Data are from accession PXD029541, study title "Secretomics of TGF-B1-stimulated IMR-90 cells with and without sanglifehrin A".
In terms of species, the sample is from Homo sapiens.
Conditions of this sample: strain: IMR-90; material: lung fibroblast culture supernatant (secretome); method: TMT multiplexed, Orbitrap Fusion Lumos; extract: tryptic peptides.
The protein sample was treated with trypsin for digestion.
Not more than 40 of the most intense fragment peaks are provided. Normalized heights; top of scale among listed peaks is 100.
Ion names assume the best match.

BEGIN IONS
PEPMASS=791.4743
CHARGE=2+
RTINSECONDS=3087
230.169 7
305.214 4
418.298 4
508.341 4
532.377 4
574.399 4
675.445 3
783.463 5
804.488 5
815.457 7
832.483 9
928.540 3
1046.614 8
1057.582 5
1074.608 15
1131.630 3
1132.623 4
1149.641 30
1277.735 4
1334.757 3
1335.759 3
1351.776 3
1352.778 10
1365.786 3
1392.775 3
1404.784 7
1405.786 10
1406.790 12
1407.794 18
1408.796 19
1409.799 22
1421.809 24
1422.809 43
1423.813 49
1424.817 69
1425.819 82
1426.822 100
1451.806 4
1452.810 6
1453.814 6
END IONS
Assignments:
- 508.34: y2
- 418.30: b1
- 574.40: b2
- 832.48: b4
- 1074.61: b6
- 1131.63: b7
- 815.46: b4-NH3
- 928.54: b5-NH3
- 1057.58: b6-NH3
- 675.45: a3
- 804.49: a4
- 1046.61: a6
- 305.21: whole tag
Likeliest peptide: [TMTpro]-LREEIEGK[TMTpro] [0.90]
Mods: a TMTpro tag on the N-terminus and a TMTpro tag on K8 | Chemical formula: C57[13C]14H122N14[15N]4O21 | Theoretical neutral mass: 1580.9383 Da | Intensity explained: 12% | Order not fixed by the main ion series: I5-E6